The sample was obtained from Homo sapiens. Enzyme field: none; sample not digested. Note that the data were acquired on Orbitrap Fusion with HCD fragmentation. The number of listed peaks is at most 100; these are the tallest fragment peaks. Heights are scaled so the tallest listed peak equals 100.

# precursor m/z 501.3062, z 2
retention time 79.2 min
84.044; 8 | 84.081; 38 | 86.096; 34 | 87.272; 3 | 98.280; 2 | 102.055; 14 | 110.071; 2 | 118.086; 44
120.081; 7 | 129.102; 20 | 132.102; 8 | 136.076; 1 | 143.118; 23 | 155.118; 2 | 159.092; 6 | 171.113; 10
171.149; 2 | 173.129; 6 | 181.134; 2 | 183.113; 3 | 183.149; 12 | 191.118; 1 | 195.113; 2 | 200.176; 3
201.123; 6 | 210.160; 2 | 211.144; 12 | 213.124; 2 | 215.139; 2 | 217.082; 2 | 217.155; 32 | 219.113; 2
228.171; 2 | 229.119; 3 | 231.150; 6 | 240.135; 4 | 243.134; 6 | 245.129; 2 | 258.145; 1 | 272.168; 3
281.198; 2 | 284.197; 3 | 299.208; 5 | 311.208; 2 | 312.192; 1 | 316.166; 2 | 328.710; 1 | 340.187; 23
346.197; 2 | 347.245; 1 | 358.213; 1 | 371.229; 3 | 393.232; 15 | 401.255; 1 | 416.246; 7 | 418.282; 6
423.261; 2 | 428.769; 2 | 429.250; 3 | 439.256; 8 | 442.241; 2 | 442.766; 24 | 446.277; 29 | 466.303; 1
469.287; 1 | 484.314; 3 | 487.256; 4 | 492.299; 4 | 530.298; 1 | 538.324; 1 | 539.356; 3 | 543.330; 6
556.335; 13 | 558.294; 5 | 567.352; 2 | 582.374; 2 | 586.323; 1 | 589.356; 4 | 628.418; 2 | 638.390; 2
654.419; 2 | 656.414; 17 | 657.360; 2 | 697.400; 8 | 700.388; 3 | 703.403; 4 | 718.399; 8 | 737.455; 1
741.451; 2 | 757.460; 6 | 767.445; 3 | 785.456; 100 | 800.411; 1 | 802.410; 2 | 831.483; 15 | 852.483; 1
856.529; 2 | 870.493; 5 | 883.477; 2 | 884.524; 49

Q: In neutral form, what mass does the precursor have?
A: It comes to 1000.598 Da, via (m/z − 1.00728) × 2.

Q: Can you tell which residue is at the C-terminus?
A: Valine, V.

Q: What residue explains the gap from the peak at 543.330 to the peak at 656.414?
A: The interval measures 113.084 and matches leucine or isoleucine (L/I), residue mass 113.084.

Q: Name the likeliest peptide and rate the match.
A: KVAFPLEVV
Chance of being right: 99%

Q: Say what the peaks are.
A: E-H2O immonium = 84.044, K-NH3 immonium = 84.081, L/I immonium = 86.096, E immonium = 102.055, y_1+ = 118.086, F immonium = 120.081, int. AF-CO = 191.118, a_2+ = 200.176, int. EV-CO = 201.123, b_2-H2O+ = 210.160, b_2-NH3+ = 211.144, int. LE-CO = 215.139, y_2+ = 217.155, int. AF = 219.113, b_2+ = 228.171, int. EV = 229.119, int. LE = 243.134, int. FP = 245.129, b_5++ = 272.168, b_3-H2O+ = 281.198, b_3+ = 299.208, int. AFP = 316.166, b_6++ = 328.710, int. PLE = 340.187, y_3+ = 346.197, int. FPL = 358.213, b_7++ = 393.232, a_4+ = 418.282, b_4-NH3+ = 429.250, int. PLEV = 439.256, b_8++ = 442.766, b_4+ = 446.277, int. FPLE = 487.256, parent-H2O++ = 492.299, y_5-H2O+ = 538.324, b_5+ = 543.330, y_5+ = 556.335, a_6+ = 628.418, b_6+ = 656.414, y_6+ = 703.403, a_7+ = 757.460, b_7-H2O+ = 767.445, b_7+ = 785.456, a_8+ = 856.529, b_8+ = 884.524
Likely also present: GILEKISEI (2+), giving y_1+ = 132.102, b_2+ = 171.113, b_3+ = 284.197, y_5+ = 589.356, b_6+ = 654.419, y_6+ = 718.399, b_7+ = 741.451, y_7+ = 831.483, b_8+ = 870.493